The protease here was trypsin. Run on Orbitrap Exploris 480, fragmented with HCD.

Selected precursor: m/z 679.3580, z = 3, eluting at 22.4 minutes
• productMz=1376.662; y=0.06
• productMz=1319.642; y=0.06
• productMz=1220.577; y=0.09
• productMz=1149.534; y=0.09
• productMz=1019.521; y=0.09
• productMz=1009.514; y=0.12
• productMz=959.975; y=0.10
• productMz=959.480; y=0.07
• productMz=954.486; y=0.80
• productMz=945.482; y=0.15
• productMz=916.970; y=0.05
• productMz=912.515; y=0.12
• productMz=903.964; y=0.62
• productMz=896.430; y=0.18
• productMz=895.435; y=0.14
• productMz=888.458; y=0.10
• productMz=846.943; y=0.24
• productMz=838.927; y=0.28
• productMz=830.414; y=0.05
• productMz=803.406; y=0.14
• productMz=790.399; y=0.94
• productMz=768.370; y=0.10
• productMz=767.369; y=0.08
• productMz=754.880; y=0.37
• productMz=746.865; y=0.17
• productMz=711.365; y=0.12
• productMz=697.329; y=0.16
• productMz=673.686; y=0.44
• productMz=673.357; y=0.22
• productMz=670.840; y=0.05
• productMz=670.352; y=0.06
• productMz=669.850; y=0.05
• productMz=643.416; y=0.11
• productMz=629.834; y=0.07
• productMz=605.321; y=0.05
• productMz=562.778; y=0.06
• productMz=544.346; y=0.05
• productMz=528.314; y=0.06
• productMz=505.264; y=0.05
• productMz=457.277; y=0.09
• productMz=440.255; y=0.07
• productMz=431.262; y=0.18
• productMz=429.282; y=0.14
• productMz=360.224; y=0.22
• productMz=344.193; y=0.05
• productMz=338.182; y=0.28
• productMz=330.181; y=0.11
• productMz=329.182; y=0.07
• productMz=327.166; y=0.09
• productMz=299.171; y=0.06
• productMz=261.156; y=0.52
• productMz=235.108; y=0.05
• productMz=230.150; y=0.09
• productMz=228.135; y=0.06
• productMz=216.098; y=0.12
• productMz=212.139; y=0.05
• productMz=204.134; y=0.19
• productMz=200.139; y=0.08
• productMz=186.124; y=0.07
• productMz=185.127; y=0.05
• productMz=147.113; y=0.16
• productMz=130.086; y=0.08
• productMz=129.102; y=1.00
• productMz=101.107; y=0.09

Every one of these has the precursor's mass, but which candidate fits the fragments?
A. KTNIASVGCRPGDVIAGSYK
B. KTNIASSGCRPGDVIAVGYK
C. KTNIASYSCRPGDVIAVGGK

Candidate C: KTNIASYSCRPGDVIAVGGK. Counting the matched b and y ions gives 12 for A, 12 for B and 27 for C.

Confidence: very strong, 99%
Ions assigned:
101.107  a1
129.102  y1-H2O
130.086  y1-NH3
147.113  y1
185.127  internal-IA
186.124  y2-H2O
200.139  internal-NI-CO
204.134  y2
212.139  b2-H2O
216.098  internal-TN
228.135  internal-NI
230.150  b2
261.156  y3
299.171  b6-H2O++
327.166  b3-NH3
329.182  internal-TNI
344.193  b3
360.224  y4
429.282  a4
431.262  y5
440.255  b4-NH3
457.277  b4
528.314  b5
544.346  y6
562.778  b10++
629.834  y13++
643.416  y7
673.357  precursor-H2O+++
673.686  precursor-NH3+++
697.329  b13++
711.365  y14++
746.865  b14++
754.880  y15++
790.399  y16++
803.406  b15++
830.414  b16-NH3++
838.927  b16++
846.943  y17++
888.458  b17++
903.964  y18++
912.515  y10
916.970  b18++
945.482  b19++
954.486  y19++